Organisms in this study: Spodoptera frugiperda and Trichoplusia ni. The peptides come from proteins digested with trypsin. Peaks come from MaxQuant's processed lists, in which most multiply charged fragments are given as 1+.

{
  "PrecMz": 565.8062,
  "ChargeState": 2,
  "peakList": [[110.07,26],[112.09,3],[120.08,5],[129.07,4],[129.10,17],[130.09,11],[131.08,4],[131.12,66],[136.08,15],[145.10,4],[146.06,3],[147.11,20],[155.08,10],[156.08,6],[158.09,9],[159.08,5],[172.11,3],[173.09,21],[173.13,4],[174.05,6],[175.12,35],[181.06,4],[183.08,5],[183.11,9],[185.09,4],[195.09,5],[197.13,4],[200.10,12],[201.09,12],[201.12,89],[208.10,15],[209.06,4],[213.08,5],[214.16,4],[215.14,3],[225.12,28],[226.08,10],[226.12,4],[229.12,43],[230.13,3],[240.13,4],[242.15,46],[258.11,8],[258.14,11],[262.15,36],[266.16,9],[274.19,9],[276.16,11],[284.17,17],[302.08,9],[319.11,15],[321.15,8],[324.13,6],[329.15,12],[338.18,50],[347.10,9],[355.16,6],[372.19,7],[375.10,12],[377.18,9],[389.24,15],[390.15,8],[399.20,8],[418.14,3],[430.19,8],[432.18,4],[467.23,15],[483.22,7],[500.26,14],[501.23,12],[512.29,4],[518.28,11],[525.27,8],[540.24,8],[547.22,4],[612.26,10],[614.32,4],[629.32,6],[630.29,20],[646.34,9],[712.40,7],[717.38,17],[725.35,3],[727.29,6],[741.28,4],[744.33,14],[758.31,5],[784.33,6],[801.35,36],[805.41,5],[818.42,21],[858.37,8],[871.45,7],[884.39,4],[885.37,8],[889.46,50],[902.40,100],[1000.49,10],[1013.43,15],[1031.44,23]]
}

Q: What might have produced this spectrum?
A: LQATAQEIEK, probability 0.99

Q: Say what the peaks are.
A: y1 at 147.11 | y2 at 276.16 | y3 at 389.24 | y4 at 518.28 | y5 at 646.34 | y6 at 717.38 | y7 at 818.42 | y8 at 889.46 | b2 at 242.15 | y1-H2O at 129.10 | y1-NH3 at 130.09 | y2-H2O at 258.14 | y5-NH3 at 629.32 | y8-H2O at 871.45 | y9-NH3 at 1000.49 | b2-NH3 at 225.12 | a2 at 214.16 | internal AQE at 329.15 | internal QATA at 372.19 | internal TAQE at 430.19

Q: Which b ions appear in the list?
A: b2.

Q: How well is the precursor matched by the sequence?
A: Error 0.0 ppm vs. calculated m/z 565.8062.

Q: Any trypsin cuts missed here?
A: None.